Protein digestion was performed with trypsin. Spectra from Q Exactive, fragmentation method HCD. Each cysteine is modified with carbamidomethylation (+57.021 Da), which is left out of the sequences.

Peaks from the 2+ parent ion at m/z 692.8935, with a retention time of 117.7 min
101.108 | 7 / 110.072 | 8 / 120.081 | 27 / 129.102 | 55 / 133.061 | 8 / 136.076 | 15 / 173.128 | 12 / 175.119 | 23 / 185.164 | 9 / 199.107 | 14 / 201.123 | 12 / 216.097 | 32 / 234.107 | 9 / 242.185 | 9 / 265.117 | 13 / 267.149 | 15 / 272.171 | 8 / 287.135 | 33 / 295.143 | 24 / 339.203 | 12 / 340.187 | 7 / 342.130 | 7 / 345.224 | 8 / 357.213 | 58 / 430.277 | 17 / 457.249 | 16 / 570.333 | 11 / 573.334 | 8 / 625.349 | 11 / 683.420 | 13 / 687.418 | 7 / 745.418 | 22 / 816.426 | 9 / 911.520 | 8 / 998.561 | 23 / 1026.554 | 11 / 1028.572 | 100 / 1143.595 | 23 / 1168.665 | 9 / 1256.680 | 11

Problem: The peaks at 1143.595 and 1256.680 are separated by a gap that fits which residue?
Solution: A gap of 113.085 fits leucine or isoleucine (L/I), residue mass 113.084.

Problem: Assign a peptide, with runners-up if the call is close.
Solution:
1. KLDPSVSLDAIAR, very high, 99%

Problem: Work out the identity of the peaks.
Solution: y10 (1028.572), b3 (357.213), y1 (175.119), y11 (1143.595), y7 (745.418), y4 (430.277), int SL-CO (173.128), int SL (201.123), b3-H2O (339.203), b10 (1026.554), y12 (1256.680), b2 (242.185), b3-NH3 (340.187), a1 (101.108)

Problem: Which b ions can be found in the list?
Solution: b2, b3 and b10.